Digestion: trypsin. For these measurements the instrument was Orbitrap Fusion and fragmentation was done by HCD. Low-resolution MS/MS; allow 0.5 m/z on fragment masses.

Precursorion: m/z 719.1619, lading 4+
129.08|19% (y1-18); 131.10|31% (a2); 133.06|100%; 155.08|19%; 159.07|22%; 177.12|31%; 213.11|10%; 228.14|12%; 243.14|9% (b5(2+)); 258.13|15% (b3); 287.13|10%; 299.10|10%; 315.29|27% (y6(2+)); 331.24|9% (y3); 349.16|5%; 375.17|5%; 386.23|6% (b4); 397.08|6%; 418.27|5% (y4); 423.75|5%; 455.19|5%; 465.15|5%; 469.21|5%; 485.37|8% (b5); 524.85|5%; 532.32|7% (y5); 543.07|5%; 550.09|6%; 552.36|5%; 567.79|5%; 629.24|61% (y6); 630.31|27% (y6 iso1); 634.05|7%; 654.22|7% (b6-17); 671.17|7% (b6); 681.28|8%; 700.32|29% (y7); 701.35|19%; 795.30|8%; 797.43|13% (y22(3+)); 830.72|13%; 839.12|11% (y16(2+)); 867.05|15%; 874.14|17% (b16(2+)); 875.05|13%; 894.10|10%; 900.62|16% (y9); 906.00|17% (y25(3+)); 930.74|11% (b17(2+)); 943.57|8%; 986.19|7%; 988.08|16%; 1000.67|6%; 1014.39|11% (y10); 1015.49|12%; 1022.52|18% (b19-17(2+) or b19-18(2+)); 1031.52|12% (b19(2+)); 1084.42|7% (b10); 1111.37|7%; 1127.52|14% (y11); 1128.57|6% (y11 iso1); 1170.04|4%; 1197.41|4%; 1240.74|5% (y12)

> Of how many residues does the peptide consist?
The peptide has 27 residues.

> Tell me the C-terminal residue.
Lysine [K].

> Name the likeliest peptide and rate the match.
SAVQVWLKDGIVLSHLINSLAPNSIAK - 99%

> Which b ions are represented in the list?
b3, b4, b5, b6, b10, b16, b17 and b19.

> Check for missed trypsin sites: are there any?
missed=1; after K8.